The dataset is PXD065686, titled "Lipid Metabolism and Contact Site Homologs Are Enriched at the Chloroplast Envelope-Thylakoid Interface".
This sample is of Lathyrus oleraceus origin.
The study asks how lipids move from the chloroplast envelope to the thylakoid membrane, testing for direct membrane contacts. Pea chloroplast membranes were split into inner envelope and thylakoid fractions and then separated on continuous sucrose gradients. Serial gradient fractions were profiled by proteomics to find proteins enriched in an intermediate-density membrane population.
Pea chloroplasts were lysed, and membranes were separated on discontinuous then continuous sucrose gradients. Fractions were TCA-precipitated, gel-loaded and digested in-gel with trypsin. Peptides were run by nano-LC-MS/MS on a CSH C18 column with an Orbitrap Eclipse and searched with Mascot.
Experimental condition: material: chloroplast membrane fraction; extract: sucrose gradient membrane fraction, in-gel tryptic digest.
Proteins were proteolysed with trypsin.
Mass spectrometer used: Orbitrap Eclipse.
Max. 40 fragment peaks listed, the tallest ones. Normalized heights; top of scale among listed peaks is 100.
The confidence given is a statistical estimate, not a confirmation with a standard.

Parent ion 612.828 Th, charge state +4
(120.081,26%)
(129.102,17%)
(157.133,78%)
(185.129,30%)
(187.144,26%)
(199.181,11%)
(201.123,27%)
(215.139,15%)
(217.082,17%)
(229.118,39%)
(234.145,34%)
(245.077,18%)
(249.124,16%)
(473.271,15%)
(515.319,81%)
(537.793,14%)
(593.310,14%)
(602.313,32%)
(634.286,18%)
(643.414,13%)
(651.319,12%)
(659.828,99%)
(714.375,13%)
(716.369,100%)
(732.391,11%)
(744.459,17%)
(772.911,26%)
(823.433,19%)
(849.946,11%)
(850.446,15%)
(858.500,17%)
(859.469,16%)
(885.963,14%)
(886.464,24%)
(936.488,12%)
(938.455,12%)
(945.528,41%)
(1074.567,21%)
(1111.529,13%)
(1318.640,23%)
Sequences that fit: {"ALVEFTAATLLDEESNTKPALSK": "99%"}
Modifications: none
Calculated monoisotopic mass: 2447.2795 Da
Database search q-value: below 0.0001
Protein's organism: Pisum sativum
Annotation:
ion	m/z
y2	234.145
y5	515.319
y6	643.414
y6^3+	215.139
y7	744.459
y8	858.500
y9	945.528
y9^2+	473.271
y10	1074.567
y10^2+	537.793
y11^2+	602.313
y12	1318.640
y12^2+	659.828
y13^2+	716.369
y14^2+	772.911
y15^2+	823.433
b2	185.129
b7	732.391
y1-H2O	129.102
y4-NH3^2+	201.123
y11-H2O^2+	593.310
y12-NH3^2+	651.319
y16-H2O^2+	849.946
y16-NH3^2+	850.446
y17-NH3^2+	885.963
y18-NH3^2+	936.488
b7-H2O	714.375
b9-H2O	886.464
a2	157.133
internal-ES	217.082
internal-VE	229.118
internal-DE	245.077
internal-FT	249.124
immonium F	120.081